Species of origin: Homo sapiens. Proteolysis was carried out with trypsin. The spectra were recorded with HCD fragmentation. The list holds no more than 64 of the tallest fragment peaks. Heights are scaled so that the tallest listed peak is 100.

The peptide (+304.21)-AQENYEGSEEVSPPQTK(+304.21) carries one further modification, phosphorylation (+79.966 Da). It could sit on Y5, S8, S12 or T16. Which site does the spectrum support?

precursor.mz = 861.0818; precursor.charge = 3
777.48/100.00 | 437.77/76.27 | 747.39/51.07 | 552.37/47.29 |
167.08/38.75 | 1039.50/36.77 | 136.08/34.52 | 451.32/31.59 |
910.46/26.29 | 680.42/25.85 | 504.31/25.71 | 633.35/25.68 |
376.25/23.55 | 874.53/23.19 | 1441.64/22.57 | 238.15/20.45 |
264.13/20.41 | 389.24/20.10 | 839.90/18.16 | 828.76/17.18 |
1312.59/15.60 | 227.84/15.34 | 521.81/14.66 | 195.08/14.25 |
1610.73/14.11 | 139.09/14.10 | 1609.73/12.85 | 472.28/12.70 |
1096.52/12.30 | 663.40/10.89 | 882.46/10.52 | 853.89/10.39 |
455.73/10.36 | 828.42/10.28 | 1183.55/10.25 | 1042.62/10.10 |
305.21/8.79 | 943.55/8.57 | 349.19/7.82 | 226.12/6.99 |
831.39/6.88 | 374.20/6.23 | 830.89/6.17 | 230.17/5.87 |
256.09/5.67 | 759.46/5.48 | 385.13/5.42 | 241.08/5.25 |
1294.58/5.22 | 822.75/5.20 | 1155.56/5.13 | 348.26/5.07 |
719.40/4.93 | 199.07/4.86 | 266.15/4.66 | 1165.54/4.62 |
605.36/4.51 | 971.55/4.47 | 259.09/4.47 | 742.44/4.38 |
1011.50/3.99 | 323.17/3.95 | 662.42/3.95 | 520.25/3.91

Modified at S12: (+304.21)-AQENYEGSEEVS(+79.97)PPQTK(+304.21). Agreement with b8 at 1183.55, b9 at 1312.59 and b10 at 1441.64 is found for S12 but not for S8. The site that agrees with y5^2 at 437.77, y2 at 552.37 and y4 at 777.48 is S12 and not T16. Compatible with b5 at 910.46, b6 at 1039.50 and b10 at 1441.64: S12. Not compatible: Y5.

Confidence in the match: 99%
Explained peaks:
451.32: y1 +K(+304.21)
552.37: y2 +T
680.42: y3 +Q
777.48: y4 +P
389.24: y4^2
874.53: y5 +P
437.77: y5^2
376.25: b1 +(+304.21)-A
504.31: b2 +Q
633.35: b3 +E
747.39: b4 +N
910.46: b5 +Y
1039.50: b6 +E
1096.52: b7 +G
1183.55: b8 +S
1312.59: b9 +E
1441.64: b10 +E
662.42: y3-H2O
663.40: y3-NH3
759.46: y4-H2O
943.55: y6-H3PO4
472.28: y6-H3PO4^2
1042.62: y7-H3PO4
521.81: y7-H3PO4^2
1165.54: b8-H2O
1294.58: b9-H2O
1609.73: b12-H3PO4
348.26: a1
605.36: a3
719.40: a4
882.46: a5
1011.50: a6
1155.56: a8
828.42: precursor-H3PO4^3
226.12: internal PQ
241.08: internal EE-H2O
259.09: internal EE
323.17: internal PPQ
136.08: immonium Y
305.21: tag ion
828.76: precursor-H3PO4^3 isotope
1610.73: b12-H3PO4 isotope